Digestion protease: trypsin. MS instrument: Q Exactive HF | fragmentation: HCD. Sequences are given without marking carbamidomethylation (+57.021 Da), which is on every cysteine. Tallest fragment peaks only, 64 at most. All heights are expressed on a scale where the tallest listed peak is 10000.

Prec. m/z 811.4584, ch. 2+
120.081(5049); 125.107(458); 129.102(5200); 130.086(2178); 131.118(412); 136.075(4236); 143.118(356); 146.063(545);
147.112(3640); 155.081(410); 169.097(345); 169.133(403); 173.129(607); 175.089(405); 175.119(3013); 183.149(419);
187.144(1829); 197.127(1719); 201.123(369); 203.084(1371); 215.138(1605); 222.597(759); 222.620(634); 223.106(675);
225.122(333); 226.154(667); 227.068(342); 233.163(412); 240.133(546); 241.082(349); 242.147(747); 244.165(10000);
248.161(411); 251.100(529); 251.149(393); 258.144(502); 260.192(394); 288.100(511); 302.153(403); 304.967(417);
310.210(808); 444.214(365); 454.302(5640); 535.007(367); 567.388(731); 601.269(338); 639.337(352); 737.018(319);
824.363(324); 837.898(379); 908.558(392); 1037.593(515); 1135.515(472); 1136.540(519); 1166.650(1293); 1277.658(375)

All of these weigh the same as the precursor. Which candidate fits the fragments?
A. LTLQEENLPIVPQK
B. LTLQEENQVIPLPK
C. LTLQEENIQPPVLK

Option B. Matched b and y ions per candidate: 5 for A, 8 for B and 6 for C.

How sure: confident
Labelled peaks:
y1-H2O	129.102
y1-NH3	130.086
y1	147.112
a2	187.144
b2-H2O	197.127
b2	215.138
y2-H2O	226.154
internal LQ	242.147
y2	244.165
b3-H2O	310.210
y4	454.302
y5	567.388
y11-NH3++	639.337
y8	908.558
y9	1037.593
y10	1166.650
y11-NH3	1277.658